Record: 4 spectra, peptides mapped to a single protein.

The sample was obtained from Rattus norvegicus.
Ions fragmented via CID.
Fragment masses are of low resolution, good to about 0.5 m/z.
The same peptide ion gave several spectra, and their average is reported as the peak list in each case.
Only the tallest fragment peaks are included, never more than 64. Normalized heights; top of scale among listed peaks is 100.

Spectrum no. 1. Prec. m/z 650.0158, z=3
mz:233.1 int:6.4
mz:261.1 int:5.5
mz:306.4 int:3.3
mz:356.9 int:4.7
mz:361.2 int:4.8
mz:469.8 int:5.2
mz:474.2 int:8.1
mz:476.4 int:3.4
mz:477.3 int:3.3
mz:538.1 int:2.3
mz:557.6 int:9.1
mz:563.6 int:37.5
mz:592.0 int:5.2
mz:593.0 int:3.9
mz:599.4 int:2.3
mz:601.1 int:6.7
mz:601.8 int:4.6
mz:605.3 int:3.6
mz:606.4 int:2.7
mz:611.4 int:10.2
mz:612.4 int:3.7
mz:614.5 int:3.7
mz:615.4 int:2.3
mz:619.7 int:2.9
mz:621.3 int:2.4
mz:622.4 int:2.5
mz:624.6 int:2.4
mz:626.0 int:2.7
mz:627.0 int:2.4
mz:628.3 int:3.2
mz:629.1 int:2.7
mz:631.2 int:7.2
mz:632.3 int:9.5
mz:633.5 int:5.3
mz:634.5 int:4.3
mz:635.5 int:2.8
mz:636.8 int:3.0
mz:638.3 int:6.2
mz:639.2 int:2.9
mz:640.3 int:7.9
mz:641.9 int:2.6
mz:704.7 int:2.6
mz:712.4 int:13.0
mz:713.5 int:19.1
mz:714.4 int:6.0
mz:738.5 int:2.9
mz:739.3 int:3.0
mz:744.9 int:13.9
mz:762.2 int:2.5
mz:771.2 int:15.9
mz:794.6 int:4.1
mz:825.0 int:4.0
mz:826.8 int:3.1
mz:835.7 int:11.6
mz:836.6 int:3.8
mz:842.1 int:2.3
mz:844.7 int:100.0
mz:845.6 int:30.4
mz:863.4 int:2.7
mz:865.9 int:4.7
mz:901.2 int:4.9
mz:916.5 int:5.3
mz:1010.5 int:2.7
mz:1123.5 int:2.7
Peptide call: FLFDTKEELLTHLWR, 99%
Identified fragments: y2 at 361.2; y3 at 474.2; y4 at 611.4; y5 at 712.4; y7^2 at 469.8; y11^2 at 713.5; y12^2 at 771.2; y13^2 at 844.7; y13^3 at 563.6; y14^2 at 901.2; b2 at 261.1; b8 at 1010.5; b9 at 1123.5; b13^2 at 794.6; y13-H2O^2 at 835.7; a2 at 233.1; y4+i at 612.4

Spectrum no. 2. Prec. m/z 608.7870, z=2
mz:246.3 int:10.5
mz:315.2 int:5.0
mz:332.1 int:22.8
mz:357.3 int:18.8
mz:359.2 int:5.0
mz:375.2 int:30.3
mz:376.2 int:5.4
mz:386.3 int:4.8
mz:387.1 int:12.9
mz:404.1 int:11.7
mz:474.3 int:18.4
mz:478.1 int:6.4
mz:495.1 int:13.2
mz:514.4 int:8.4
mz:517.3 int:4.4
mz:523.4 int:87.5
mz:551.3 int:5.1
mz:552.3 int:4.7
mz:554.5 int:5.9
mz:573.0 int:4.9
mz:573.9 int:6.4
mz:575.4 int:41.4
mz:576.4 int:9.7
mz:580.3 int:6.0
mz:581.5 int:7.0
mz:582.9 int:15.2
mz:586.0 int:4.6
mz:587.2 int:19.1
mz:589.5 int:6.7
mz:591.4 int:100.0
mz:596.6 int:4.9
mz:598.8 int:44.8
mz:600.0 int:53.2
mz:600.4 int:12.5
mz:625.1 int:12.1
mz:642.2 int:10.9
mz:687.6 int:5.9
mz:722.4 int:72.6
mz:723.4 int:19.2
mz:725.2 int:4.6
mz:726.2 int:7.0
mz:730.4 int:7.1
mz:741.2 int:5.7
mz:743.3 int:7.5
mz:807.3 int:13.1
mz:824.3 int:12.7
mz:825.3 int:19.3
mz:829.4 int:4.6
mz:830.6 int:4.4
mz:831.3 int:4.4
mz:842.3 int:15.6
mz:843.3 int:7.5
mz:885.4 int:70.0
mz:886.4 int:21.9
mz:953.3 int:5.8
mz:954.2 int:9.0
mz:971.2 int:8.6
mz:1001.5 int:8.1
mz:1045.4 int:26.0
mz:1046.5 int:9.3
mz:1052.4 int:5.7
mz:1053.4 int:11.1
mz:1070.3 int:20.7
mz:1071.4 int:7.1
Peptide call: GNC(+57.02)YFTVEVK, 99%
Identified fragments: y3 at 375.2; y4 at 474.3; y5 at 575.4; y6 at 722.4; y7 at 885.4; y8 at 1045.4; y8^2 at 523.4; y9^2 at 580.3; b3 at 332.1; b4 at 495.1; b5 at 642.2; b6 at 743.3; b7 at 842.3; b9 at 1070.3; y8-H2O^2 at 514.4; b4-NH3 at 478.1; b5-NH3 at 625.1; b6-H2O at 725.2; b6-NH3 at 726.2; b7-H2O at 824.3; b7-NH3 at 825.3; b8-H2O at 953.3; b9-H2O at 1052.4; b9-NH3 at 1053.4; precursor-H2O^2 at 600.0; y3+i at 376.2; y5+i at 576.4; y6+i at 723.4; b7+i at 843.3; y7+i at 886.4; y8+i at 1046.5; b9+i at 1071.4

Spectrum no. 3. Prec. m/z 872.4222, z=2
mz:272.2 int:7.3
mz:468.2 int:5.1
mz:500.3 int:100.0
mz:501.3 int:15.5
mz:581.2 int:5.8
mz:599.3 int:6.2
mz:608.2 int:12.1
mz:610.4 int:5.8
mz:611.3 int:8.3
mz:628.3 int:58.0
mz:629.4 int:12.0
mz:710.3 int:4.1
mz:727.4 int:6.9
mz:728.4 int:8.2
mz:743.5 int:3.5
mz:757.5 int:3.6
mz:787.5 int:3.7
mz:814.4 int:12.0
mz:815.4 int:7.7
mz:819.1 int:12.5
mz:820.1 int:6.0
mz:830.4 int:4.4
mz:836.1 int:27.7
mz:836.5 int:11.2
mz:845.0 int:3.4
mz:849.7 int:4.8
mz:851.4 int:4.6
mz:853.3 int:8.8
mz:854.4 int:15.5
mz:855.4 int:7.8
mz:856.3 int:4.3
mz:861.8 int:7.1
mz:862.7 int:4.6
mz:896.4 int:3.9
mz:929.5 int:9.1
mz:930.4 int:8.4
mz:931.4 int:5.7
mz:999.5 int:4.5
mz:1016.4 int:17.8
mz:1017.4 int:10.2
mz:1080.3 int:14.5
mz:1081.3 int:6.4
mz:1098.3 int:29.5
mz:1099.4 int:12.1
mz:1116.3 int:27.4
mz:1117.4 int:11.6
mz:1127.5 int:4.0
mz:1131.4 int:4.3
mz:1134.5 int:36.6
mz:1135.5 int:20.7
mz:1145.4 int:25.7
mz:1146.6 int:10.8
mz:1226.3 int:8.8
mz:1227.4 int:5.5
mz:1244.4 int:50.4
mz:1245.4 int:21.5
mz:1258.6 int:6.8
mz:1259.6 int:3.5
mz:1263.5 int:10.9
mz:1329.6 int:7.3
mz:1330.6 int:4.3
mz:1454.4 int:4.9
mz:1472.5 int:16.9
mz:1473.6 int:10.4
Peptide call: EWVAIESDSVQPMPR, 99%
Identified fragments: y2 at 272.2; y4 at 500.3; y5 at 628.3; y6 at 727.4; y7 at 814.4; y8 at 929.5; y9 at 1016.4; y10 at 1145.4; y11 at 1258.6; y12 at 1329.6; b5 at 599.3; b6 at 728.4; b10 at 1116.3; b11 at 1244.4; b13 at 1472.5; y5-NH3 at 611.3; y10-H2O at 1127.5; b4-H2O at 468.2; b5-H2O at 581.2; b10-H2O at 1098.3; b11-H2O at 1226.3; y4+i at 501.3; y5+i at 629.4; b10-H2O+i at 1099.4; b10+i at 1117.4; y10+i at 1146.6; b11+i at 1245.4; y11+i at 1259.6; y12+i at 1330.6; b13+i at 1473.6

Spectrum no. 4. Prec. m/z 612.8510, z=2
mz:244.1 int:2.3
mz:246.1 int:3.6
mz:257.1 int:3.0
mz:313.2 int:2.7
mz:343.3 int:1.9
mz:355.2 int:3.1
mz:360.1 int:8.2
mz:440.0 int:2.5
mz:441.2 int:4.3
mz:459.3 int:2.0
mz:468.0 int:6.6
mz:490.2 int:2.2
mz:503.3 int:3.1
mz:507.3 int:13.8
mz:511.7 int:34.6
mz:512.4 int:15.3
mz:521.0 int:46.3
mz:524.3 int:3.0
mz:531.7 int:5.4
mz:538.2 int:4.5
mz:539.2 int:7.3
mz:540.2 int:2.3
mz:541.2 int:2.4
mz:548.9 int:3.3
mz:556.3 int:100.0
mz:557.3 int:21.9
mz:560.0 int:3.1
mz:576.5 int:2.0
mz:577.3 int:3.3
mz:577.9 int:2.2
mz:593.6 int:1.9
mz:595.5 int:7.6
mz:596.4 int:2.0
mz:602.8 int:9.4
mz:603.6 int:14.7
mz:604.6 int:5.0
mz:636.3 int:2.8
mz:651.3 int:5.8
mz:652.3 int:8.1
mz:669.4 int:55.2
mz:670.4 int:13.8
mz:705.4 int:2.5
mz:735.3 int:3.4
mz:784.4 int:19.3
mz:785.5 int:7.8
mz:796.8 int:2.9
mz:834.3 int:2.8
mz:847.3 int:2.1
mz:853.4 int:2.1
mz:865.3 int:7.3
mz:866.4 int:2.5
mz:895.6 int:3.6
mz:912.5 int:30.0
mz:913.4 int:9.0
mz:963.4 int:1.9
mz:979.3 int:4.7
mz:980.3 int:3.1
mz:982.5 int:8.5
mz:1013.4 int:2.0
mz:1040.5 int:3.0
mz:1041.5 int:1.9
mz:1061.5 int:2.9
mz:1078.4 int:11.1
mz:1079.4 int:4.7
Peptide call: ALQQDLPVNVK, 99%
Identified fragments: y2 at 246.1; y3 at 360.1; y4 at 459.3; y5 at 556.3; y6 at 669.4; y7 at 784.4; y8 at 912.5; y9 at 1040.5; y9^2 at 521.0; b3 at 313.2; b8 at 865.3; b10 at 1078.4; y9-H2O^2 at 511.7; b8-H2O at 847.3; b10-NH3 at 1061.5; b6-NH3 or y6-NH3 at 652.3; precursor-H2O^2 at 603.6; y5+i at 557.3; y6+i at 670.4; y7+i at 785.5; b8+i at 866.4; y8+i at 913.4; y9+i at 1041.5; b10+i at 1079.4

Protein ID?
Beta-Ala-His dipeptidase (Cndp1, Q66HG3).

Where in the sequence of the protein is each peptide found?
EWVAIESDSVQPMPR (30-44), ALQQDLPVNVK (157-167), GNCYFTVEVK (220-229), FLFDTKEELLTHLWR (304-318).

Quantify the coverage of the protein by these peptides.
10% coverage, from 51 of 492 residues.